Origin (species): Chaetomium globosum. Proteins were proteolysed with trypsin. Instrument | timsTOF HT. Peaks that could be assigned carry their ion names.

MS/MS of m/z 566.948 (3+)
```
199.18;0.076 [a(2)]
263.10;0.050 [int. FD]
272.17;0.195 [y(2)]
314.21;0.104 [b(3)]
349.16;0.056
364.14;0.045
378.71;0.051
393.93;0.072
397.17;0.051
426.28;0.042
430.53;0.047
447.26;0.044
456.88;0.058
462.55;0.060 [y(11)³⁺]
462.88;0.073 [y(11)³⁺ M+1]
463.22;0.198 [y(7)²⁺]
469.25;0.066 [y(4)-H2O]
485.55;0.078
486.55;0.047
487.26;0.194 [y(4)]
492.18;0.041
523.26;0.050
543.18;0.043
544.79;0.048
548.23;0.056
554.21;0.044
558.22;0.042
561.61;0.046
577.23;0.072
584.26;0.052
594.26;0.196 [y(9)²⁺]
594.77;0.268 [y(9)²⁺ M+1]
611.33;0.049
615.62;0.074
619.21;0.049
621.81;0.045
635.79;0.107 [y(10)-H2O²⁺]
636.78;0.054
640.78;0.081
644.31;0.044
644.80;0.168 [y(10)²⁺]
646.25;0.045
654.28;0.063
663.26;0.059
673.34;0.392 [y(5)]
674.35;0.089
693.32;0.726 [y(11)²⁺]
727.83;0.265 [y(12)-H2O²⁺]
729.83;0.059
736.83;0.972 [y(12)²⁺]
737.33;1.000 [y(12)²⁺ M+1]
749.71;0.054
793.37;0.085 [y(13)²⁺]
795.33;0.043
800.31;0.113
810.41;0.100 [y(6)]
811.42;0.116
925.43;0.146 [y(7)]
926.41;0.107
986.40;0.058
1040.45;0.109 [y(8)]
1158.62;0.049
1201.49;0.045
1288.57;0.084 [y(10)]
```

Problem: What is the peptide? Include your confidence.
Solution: LISPTFDDHWSQPR
Estimated confidence: 0.99